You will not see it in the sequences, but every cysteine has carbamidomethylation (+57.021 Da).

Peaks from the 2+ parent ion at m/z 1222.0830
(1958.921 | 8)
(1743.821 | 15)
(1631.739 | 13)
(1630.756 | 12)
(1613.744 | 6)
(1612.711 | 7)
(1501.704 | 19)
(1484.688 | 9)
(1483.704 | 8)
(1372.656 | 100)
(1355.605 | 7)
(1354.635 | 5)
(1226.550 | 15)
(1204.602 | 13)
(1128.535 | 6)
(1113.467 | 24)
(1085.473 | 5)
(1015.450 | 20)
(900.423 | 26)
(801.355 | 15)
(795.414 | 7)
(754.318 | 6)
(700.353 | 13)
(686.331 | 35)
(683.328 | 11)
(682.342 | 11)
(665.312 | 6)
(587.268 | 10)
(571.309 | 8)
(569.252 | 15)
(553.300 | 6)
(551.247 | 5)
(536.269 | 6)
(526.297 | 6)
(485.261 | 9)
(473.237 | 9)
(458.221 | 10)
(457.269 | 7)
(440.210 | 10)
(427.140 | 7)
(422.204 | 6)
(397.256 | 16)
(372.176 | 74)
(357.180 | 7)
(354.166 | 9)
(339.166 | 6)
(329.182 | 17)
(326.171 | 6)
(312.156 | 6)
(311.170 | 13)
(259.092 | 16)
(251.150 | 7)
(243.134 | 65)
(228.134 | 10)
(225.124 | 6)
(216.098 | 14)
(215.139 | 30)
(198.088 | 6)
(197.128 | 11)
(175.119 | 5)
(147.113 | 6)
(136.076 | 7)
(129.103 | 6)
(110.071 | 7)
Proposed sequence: LEEINTLEEPFLDVDCEHIK [secure, 99%]
Chemical formula: C107H167N25O38S
Theoretical neutral mass: 2442.1625 Da
Matched intensity: 73%
Backbone bonds with an ion: 14 of 19
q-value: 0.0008
Neutral mass: 2442.151 Da
Order not shown by the fragments: L1-E2, N5-T6, L7-E8, P10-F11, H18-I19
Peak annotations: 147.11 (y1), 397.26 (y3), 526.30 (y4), 686.33 (y5), 801.36 (y6), 900.42 (y7), 1015.45 (y8), 1128.54 (y9), 1372.66 (y11), 1501.70 (y12), 1743.82 (y14), 1958.92 (y16), 243.13 (b2), 372.18 (b3), 485.26 (b4), 700.35 (b6), 129.10 (y1-H2O), 1354.64 (y11-H2O), 225.12 (b2-H2O), 354.17 (b3-H2O), 682.34 (b6-H2O), 683.33 (b6-NH3), 215.14 (a2), 457.27 (a4), 198.09 (int(NT-H2O)), 216.10 (int(NT)), 228.13 (int(IN)), 251.15 (int(HI)), 259.09 (int(EE)), 311.17 (int(INT-H2O)), 329.18 (int(INT)), 339.17 (int(EIN-H2O)), 357.18 (int(EIN)), 427.14 (int(CEH)), 458.22 (int(EINT)), 473.24 (int(PFLD)), 110.07 (H immonium)

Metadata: Species listed for the study: Spodoptera frugiperda and Trichoplusia ni. Digestion was done with trypsin. The software merged each recognised isotope cluster into one peak at charge 1.